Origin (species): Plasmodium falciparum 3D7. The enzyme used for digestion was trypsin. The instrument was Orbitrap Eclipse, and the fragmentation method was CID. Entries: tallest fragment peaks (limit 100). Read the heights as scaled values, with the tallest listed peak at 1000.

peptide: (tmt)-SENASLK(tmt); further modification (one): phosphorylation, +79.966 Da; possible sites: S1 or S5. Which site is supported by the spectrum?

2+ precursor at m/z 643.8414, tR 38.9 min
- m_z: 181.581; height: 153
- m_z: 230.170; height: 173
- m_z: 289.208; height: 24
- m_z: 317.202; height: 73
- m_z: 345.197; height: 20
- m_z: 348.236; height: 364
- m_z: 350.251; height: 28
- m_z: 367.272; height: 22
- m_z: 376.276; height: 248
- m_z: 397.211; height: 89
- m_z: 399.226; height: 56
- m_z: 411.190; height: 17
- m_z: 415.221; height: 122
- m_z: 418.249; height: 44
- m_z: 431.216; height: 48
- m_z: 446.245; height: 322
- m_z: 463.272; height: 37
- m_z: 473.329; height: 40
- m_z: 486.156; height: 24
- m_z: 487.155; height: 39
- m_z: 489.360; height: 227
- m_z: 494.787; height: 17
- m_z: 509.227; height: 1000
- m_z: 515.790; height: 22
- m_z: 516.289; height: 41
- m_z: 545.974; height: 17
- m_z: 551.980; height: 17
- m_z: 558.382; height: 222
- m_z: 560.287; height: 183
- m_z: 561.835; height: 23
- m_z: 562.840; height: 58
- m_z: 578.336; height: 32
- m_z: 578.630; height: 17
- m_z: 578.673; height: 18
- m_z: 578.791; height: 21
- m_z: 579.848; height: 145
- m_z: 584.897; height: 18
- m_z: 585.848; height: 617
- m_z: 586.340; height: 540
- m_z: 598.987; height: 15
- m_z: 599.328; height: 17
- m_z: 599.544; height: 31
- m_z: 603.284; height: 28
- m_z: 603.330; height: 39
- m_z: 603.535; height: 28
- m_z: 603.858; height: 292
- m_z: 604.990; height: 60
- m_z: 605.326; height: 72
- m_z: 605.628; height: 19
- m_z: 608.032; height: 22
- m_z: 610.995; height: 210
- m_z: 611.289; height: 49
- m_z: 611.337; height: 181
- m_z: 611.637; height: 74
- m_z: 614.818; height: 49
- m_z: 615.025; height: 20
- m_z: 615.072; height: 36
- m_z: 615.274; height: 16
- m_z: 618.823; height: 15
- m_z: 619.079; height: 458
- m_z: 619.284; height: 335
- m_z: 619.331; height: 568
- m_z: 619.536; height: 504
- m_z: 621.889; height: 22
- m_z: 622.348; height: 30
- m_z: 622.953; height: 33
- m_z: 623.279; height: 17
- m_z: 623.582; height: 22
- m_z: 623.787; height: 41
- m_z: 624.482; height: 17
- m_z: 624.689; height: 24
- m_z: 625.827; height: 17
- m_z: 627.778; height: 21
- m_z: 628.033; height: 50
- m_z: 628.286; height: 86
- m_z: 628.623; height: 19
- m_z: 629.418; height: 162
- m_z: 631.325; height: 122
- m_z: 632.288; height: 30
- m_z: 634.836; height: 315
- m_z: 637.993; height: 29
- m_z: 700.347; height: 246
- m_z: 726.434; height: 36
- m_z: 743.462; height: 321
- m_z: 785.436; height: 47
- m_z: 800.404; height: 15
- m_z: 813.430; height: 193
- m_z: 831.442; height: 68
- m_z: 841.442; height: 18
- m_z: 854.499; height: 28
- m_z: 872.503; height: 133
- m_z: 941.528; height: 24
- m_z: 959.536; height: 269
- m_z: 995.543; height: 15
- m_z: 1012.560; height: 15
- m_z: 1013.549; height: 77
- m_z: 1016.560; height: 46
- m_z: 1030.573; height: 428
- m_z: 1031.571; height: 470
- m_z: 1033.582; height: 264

What is seen for b2 at 446.245, b3 at 560.287 and b4 at 631.325 fits S5 and does not fit S1. Modification site S5, peptide (tmt)-SENAS(ph)LK(tmt).

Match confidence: very high
Assigned peaks: 446.245 b2, 743.462 y5-H3PO4, 634.836 p-H2O 2+, 376.276 y1, 700.347 b5-H3PO4, 489.360 y2, 558.382 y3-H3PO4, 813.430 b6-H3PO4, 560.287 b3, 230.170 intact tag, 629.418 y4-H3PO4, 872.503 y6-H3PO4, 631.325 b4, 317.202 b1, 418.249 a2, 603.330 a4, 289.208 a1, 841.442 y5